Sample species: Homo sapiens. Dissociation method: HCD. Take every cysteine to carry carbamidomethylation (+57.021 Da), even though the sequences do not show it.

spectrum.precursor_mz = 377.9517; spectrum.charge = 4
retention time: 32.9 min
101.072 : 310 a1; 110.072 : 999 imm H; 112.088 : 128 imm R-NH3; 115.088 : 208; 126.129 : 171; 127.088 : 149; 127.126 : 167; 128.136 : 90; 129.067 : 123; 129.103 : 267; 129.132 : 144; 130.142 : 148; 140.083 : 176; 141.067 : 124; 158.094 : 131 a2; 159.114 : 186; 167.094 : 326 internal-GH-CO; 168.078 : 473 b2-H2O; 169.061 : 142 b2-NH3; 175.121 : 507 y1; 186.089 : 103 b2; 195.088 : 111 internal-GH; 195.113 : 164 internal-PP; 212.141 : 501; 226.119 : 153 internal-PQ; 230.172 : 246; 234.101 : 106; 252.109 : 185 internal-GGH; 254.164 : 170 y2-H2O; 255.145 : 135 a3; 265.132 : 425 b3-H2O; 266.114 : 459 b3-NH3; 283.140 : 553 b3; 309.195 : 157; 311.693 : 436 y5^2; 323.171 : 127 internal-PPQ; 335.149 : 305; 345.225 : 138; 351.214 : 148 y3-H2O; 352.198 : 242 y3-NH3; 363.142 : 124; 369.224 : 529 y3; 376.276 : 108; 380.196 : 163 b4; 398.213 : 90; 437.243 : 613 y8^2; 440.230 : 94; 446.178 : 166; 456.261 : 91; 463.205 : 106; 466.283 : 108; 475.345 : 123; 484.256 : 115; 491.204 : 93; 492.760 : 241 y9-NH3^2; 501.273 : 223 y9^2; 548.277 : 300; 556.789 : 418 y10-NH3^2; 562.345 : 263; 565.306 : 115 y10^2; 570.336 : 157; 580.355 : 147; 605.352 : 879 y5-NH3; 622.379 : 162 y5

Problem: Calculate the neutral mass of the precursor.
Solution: (m/z − 1.00728) × 4 = 1507.778 Da.

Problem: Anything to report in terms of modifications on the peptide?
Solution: No modifications to list.

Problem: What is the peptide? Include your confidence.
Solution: QGPPQQGGHPRPPR
Assignment confidence: 99%

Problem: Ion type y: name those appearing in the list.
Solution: y1, y3, y5, y8, y9 and y10.